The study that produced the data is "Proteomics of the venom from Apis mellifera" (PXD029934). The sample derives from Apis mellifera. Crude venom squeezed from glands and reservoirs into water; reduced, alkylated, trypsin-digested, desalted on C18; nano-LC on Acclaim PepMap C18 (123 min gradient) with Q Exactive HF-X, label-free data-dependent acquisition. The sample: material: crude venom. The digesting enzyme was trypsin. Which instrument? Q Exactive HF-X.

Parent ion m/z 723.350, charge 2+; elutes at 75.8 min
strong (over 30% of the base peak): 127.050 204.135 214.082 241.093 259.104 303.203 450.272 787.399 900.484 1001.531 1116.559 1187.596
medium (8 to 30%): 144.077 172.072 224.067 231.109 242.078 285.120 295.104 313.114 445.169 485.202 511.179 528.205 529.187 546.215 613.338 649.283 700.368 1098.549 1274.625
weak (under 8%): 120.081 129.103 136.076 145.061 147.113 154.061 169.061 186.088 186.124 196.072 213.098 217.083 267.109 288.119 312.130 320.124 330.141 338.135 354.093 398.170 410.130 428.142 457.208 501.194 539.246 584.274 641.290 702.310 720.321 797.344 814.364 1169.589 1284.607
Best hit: [Carbamidomethyl]-NSADTISSYFVGK (70%)
Observed mass: 1444.685 Da
Fragment assignments:
y1	147.113
y2	204.135
y3	303.203
y4	450.272
y5	613.338
y6	700.368
y7	787.399
y8	900.484
y9	1001.531
y10	1116.559
y11	1187.596
y12	1274.625
b1	172.072
b2	259.104
b3	330.141
b4	445.169
b5	546.215
y1-H2O	129.103
y2-H2O	186.124
y10-H2O	1098.549
y11-H2O	1169.589
b2-H2O	241.093
b2-NH3	242.078
b3-H2O	312.130
b3-NH3	313.114
b4-NH3	428.142
b5-H2O	528.205
b5-NH3	529.187
b6-H2O	641.290
a1	144.077
a2	231.109
internal DT	217.083
internal ADT	288.119
internal SSY-H2O	320.124
internal SSY	338.135
internal SYF	398.170
internal SSYF	485.202
immonium F	120.081
immonium Y	136.076